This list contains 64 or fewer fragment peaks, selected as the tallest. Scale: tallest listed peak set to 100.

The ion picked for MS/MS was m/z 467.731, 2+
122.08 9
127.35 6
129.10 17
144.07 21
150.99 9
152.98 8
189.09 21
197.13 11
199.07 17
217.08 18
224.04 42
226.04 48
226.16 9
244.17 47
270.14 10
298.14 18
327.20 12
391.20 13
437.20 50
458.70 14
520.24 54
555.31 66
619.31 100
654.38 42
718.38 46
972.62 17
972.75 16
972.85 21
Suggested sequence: DTVVEM(+15.99)PK - 99%
Monoisotopic mass: 933.4477 Da | Bond coverage: 5 of 7 | Observed mass: 933.447 Da
What each peak is: 129.10 = y1-H2O, 189.09 = a2, 199.07 = b2-H2O, 217.08 = b2, 226.16 = y2-H2O, 244.17 = y2, 298.14 = b3-H2O, 327.20 = y3-CH4SO, 391.20 = y3, 520.24 = y4, 555.31 = y5-CH4SO, 619.31 = y5, 654.38 = y6-CH4SO, 718.38 = y6

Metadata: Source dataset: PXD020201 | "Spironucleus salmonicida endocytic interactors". The sample is from Spironucleus salmonicida. Sample conditions: extract: native anti-HA co-immunoprecipitation eluate. Proteins were proteolysed with trypsin. The experiment used Orbitrap Fusion Lumos as its mass spectrometer.